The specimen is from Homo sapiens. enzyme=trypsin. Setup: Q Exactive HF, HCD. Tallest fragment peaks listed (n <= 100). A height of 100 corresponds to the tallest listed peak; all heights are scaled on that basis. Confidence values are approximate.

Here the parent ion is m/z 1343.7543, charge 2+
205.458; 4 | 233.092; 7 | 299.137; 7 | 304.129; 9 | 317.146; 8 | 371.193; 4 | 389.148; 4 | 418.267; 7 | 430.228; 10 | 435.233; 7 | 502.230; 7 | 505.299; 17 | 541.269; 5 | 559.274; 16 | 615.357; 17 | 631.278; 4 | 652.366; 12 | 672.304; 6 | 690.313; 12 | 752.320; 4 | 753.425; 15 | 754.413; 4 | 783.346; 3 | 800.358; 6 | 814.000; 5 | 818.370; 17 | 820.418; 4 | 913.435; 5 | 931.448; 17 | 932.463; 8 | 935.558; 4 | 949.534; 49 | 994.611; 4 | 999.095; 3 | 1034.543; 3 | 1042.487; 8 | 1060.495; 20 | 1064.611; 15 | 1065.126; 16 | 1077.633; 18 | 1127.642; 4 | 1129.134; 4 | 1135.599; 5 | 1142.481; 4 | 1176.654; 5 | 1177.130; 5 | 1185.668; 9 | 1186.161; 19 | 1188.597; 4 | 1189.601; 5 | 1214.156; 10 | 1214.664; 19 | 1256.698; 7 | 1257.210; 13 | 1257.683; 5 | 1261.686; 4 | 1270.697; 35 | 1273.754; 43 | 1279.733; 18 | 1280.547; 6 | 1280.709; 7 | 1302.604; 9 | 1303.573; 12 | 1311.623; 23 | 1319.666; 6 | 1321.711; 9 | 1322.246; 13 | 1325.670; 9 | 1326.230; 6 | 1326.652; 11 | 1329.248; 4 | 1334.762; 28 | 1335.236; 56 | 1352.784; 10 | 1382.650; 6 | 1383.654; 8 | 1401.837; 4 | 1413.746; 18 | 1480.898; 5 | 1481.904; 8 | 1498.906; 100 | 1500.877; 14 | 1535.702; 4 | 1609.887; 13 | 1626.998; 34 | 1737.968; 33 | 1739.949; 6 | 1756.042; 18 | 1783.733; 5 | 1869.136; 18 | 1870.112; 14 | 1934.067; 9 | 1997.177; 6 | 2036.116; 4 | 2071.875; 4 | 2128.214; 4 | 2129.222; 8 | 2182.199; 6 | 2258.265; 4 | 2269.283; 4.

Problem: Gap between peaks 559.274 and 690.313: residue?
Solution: A gap of 131.039 fits methionine (M), residue mass 131.040.

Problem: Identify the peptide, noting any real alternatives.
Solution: STQLEMQLEKPKPVKPVTFSTGIK, very strong

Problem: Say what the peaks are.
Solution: 299.137 -> b(3)-H2O | 317.146 -> b(3) | 371.193 -> int QLE | 389.148 -> int EMQ | 418.267 -> y(4) | 430.228 -> b(4) | 502.230 -> int QLEM | 505.299 -> y(5) | 541.269 -> b(5)-H2O | 559.274 -> b(5) | 652.366 -> y(6) | 672.304 -> b(6)-H2O | 690.313 -> b(6) | 753.425 -> y(7) | 800.358 -> b(7)-H2O | 814.000 -> y(15)²⁺ | 818.370 -> b(7) | 913.435 -> b(8)-H2O | 931.448 -> b(8) | 949.534 -> y(9) | 999.095 -> y(18)²⁺ | 1042.487 -> b(9)-H2O | 1060.495 -> b(9) | 1064.611 -> y(19)²⁺ | 1077.633 -> y(10) | 1129.134 -> y(20)²⁺ | 1176.654 -> b(21)-H2O²⁺ | 1177.130 -> b(21)-NH3²⁺ | 1185.668 -> y(21)²⁺ | 1186.161 -> y(21)²⁺ isotope | 1188.597 -> b(10) | 1189.601 -> b(10) isotope | 1214.156 -> b(22)²⁺ | 1214.664 -> b(22)²⁺ isotope | 1261.686 -> b(23)-H2O²⁺ | 1270.697 -> b(23)²⁺ | 1273.754 -> y(12) | 1334.762 -> precursor-H2O²⁺ | 1335.236 -> precursor-NH3²⁺ | 1401.837 -> y(13) | 1413.746 -> b(12) | 1480.898 -> y(14)-H2O | 1481.904 -> y(14)-H2O isotope | 1498.906 -> y(14) | 1609.887 -> b(14) | 1626.998 -> y(15) | 1737.968 -> b(15) | 1756.042 -> y(16) | 1869.136 -> y(17) | 1934.067 -> b(17) | 1997.177 -> y(18) | 2128.214 -> y(19) | 2129.222 -> y(19) isotope | 2182.199 -> b(19)

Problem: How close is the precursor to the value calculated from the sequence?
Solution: The computed m/z is 1343.7460; the error is therefore +6.1 ppm.